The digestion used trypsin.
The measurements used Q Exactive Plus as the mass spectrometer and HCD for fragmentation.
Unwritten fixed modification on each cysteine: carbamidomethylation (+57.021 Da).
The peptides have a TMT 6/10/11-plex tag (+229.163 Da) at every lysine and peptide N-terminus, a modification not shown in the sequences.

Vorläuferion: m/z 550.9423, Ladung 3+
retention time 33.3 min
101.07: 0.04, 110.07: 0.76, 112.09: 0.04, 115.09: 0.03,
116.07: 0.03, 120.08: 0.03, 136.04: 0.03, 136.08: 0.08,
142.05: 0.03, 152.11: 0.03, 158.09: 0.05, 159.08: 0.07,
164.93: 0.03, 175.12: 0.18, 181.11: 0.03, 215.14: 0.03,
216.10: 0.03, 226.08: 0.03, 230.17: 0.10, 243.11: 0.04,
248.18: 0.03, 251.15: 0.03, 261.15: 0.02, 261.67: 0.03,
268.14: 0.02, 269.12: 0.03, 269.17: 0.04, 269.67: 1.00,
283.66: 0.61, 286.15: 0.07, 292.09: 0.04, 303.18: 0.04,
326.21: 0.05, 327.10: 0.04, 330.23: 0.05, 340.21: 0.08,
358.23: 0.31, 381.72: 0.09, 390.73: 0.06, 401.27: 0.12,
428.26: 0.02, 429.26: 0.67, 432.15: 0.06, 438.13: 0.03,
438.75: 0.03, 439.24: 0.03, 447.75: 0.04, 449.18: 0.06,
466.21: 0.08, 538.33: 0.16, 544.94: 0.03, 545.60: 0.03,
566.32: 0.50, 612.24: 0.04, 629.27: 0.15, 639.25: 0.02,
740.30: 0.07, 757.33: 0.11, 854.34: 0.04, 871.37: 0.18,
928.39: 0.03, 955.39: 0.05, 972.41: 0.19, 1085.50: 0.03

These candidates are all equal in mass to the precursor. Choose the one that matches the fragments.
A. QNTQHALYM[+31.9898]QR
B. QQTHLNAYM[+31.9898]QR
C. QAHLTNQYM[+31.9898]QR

Choice C, QAHLTNQYM[+31.9898]QR.

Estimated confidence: 90%
Matched peaks: [(101.07, "Imm-Q"), (110.07, "Imm-H"), (112.09, "Imm-R-17"), (136.08, "Imm-Y"), (158.09, "y(1)-17"), (175.12, "y(1)"), (215.14, "int LT"), (216.10, "int TN"), (230.17, "cleaved tag"), (243.11, "int NQ"), (251.15, "int HL"), (283.66, "b(3)(2+)"), (286.15, "y(2)-17"), (292.09, "int M[+31.9898]Q"), (303.18, "y(2)"), (327.10, "int YM[+31.9898]"), (330.23, "a(1)"), (340.21, "b(4)(2+)"), (358.23, "b(1)"), (381.72, "b(5)-18(2+)"), (390.73, "b(5)(2+)"), (401.27, "a(2)"), (429.26, "b(2)"), (438.75, "b(6)-18(2+)"), (439.24, "b(6)-17(2+)"), (447.75, "b(6)(2+)"), (449.18, "y(3)-17"), (466.21, "y(3)"), (538.33, "a(3)"), (544.94, "parent-18(3+)"), (566.32, "b(3)"), (612.24, "y(4)-17"), (629.27, "y(4)"), (740.30, "y(5)-17"), (757.33, "y(5)"), (854.34, "y(6)-17"), (871.37, "y(6)"), (955.39, "y(7)-17"), (972.41, "y(7)"), (1085.50, "y(8)")]